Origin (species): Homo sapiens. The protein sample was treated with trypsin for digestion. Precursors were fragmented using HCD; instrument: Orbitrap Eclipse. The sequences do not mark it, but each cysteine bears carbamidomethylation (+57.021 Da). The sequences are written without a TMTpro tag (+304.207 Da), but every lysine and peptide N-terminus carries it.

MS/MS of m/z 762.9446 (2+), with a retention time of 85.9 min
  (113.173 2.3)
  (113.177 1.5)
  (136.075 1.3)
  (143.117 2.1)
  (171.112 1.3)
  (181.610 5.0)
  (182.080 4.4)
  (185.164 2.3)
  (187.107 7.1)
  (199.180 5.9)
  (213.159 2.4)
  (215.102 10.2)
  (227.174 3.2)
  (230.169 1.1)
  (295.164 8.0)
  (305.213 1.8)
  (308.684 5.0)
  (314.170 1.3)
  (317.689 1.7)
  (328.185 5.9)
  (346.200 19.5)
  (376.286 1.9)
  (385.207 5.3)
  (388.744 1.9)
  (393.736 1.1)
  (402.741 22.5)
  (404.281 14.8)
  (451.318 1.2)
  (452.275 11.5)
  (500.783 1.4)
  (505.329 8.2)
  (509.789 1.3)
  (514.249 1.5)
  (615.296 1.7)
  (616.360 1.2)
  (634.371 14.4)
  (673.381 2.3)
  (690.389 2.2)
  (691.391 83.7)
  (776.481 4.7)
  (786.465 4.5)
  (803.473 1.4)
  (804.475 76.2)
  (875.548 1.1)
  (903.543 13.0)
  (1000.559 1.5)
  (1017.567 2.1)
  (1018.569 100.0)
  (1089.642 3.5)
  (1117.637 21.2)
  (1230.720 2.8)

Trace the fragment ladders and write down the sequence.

The precursor is at m/z 762.9446, its charge is 2+, and its neutral mass is 1523.875 Da.

From a start of one proton (1.007), the b ions read from the N-terminal end:
b1 404.281: +403.274 = V with the terminal +304.21
b2 505.329: +101.048 = T
b3 634.371: +129.042 = E
b4 691.391: +57.020 = G
b5 804.475: +113.084 = L/I
b6 903.543: +99.068 = V
b7 1018.569: +115.026 = D
b8 1117.637: +99.068 = V
b9 1230.720: +113.083 = L/I
Step from the last b ion to MH+ less water: 276.15 = a gap that may be L/I + Y (this step gives no order)

Result: VTEGLVDVL[276.15], incomplete where a mass is shown. Mass does not tell L from I, so L stands for either.

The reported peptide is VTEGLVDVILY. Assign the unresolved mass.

276.15: LY, 276.147 by calculation
Peptide mass: 1523.877 Da (calculated).

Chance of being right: 99%
Ions assigned: 136.075 = Imm-Y; 143.117 = internal GL-CO; 171.112 = internal GL; 182.080 = y1; 185.164 = internal LV-CO; 187.107 = internal VD-CO; 199.180 = internal IL-CO; 213.159 = internal LV; 215.102 = internal VD; 227.174 = internal IL; 295.164 = y2; 305.213 = intact tag; 314.170 = internal VDV; 328.185 = internal LVD; 376.286 = a1; 385.207 = internal GLVD; 404.281 = b1; 505.329 = b2; 616.360 = b3-H2O; 634.371 = b3; 673.381 = b4-H2O; 691.391 = b4; 776.481 = a5; 786.465 = b5-H2O; 804.475 = b5; 875.548 = a6; 903.543 = b6; 1000.559 = b7-H2O; 1018.569 = b7; 1089.642 = a8; 1117.637 = b8; 1230.720 = b9